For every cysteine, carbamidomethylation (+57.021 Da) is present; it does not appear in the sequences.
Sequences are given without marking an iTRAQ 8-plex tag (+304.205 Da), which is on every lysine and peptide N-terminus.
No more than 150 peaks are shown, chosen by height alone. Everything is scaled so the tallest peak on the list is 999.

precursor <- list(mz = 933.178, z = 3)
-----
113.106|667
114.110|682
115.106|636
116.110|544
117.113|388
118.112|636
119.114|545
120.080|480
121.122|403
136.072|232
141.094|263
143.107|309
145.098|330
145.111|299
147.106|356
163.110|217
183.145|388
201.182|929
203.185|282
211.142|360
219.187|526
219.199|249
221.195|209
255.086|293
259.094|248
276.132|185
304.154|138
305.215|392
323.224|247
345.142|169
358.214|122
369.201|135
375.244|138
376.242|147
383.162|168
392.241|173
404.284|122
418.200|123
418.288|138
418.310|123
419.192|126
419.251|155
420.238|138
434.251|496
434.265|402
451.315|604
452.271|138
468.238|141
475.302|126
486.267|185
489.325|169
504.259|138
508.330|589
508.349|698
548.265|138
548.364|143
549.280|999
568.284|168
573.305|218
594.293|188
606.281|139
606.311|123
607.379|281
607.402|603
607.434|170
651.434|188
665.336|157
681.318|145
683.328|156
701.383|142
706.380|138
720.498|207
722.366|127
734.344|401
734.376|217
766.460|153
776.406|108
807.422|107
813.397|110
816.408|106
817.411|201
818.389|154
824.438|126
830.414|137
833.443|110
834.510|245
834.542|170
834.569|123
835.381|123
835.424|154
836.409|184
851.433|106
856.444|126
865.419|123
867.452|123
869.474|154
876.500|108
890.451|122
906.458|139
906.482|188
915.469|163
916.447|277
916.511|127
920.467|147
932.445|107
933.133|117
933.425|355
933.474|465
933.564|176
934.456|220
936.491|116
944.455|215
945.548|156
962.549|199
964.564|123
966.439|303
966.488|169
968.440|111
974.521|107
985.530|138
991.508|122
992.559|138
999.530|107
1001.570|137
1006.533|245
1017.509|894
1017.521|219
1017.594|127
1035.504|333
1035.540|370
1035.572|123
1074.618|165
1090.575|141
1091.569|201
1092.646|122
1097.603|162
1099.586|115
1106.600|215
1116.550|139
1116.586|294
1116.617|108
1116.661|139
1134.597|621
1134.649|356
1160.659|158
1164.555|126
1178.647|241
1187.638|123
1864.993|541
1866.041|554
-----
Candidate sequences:
1. EN(deam)GQTVTVPLFQSQENIVGK [0.98]
Mods: deamidation on N2; Chemical formula: C109[13C]14H201N31[15N]2O40; Calculated monoisotopic mass: 2796.5119 Da; Share of listed intensity explained: 34%; Order taken from the database: V6-T7, P9-Q12, S13-E15
Fragment matches:
549.280  b2
508.349  y2
114.110  reporter ion
113.106  reporter ion
115.106  reporter ion
118.112  reporter ion
1134.597  b8
451.315  y1
607.402  y3
119.114  reporter ion
116.110  reporter ion
434.251  b1
121.122  reporter ion
305.215  whole tag
117.113  reporter ion
1035.540  b7
1116.586  b8-18
1178.647  y8
1017.521  b7-18
573.305  int PLFQS
734.376  b4
1106.600  a8
720.498  y4
817.411  b5-18
834.542  y5
345.142  int SQE
1074.618  y7-17
1160.659  y8-18
818.389  b5-17
835.424  b5
606.311  b3
358.214  int PLF
1116.617  y18-17^2+
807.422  a5

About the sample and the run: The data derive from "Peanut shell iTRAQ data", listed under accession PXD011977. Sample organism: Arachis hypogaea. Conditions of this sample: run type: fraction series; material: shell; extract: high-pH reversed-phase peptide fraction; itraq channels: mixed treatment conditions. Protein digestion was performed with trypsin. Instrument: TripleTOF 5600.